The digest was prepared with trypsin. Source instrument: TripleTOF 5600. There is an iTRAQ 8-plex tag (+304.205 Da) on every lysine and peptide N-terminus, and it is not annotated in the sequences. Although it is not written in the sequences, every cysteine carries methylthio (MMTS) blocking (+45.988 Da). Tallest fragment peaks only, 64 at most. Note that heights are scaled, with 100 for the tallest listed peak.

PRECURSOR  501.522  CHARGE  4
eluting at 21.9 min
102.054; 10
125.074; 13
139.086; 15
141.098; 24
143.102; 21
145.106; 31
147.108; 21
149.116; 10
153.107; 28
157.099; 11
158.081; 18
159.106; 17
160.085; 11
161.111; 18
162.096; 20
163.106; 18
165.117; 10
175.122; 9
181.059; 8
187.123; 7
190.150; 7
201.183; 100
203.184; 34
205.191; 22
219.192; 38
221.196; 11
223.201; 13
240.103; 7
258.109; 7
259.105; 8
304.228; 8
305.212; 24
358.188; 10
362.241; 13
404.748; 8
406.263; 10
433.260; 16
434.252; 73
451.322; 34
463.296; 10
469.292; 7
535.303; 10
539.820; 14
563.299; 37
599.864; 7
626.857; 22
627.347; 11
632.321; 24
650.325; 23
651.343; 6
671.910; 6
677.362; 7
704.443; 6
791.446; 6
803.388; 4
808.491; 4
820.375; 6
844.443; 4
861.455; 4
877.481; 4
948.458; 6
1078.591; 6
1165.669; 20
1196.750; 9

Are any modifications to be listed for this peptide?
None to report.

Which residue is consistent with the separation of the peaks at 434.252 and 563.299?
The gap equals 129.047 and corresponds to glutamate (E), which has a residue mass of 129.043.

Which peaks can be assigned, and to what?
434.252 (b1), 563.299 (b2), 451.322 (y1), 305.212 (whole tag), 632.321 (b3-H2O), 650.325 (b3), 626.857 (y9++), 1165.669 (y8), 539.820 (y7++), 406.263 (a1), 102.054 (imm(E)), 535.303 (a2), 404.748 (y4++), 259.105 (internal-SGN), 677.362 (y10++), 704.443 (y3-NH3), 808.491 (y4)

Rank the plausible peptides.
EESTSSGNVSNRK (99%)